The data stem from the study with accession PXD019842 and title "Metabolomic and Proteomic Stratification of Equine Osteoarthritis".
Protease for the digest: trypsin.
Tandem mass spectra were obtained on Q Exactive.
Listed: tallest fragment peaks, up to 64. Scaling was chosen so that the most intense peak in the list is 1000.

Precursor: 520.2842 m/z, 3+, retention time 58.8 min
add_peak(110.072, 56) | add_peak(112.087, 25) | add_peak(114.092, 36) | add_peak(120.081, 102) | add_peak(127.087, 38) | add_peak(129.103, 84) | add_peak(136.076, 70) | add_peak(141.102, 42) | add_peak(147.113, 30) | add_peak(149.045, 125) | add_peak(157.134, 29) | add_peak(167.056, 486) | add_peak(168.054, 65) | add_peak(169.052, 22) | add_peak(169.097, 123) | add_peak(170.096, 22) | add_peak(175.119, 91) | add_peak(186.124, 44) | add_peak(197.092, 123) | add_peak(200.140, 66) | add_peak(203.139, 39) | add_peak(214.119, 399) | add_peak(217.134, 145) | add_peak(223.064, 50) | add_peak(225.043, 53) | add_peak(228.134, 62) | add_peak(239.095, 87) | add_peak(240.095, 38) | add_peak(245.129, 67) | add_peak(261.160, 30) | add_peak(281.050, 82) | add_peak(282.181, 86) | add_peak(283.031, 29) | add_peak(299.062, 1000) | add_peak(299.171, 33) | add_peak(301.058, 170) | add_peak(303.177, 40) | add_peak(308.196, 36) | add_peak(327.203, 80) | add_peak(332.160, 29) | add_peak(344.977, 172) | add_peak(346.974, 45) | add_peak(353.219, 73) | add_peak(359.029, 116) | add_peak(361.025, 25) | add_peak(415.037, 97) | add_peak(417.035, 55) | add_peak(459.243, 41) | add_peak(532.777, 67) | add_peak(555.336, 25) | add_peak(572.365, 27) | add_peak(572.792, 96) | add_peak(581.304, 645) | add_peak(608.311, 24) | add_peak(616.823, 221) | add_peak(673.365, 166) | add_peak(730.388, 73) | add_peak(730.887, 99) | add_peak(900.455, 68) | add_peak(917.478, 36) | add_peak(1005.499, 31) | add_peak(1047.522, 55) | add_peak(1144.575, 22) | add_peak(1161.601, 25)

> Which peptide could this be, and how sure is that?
{"VNLAPFSEELRQR": "near certain, 99%"}

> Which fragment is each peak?
imm R-NH3 at 112.09 | imm F at 120.08 | y1 at 175.12 | a2 at 186.12 | b2-NH3 at 197.09 | b2 at 214.12 | internal LAP at 282.18 | internal NLA at 299.17 | y2 at 303.18 | b3 at 327.20 | internal PFS at 332.16 | y7²⁺ at 459.24 | y8²⁺ at 532.78 | y4-NH3 at 555.34 | y4 at 572.37 | y9-NH3²⁺ at 572.79 | y9²⁺ at 581.30 | y10-NH3²⁺ at 608.31 | y10²⁺ at 616.82 | y11²⁺ at 673.37 | y12²⁺ at 730.39 | y12²⁺ isotope at 730.89 | y7-NH3 at 900.46 | y7 at 917.48 | y8-NH3 at 1047.52 | y9-NH3 at 1144.58 | y9 at 1161.60

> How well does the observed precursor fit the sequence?
Theory gives m/z 520.2827; the error is then +2.8 ppm.

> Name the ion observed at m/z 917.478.
Ion: y7. m/z: 917.478. Corresponds to the last 7 residues (SEELRQR), charge 1+.

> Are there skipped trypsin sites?
1 (after R11).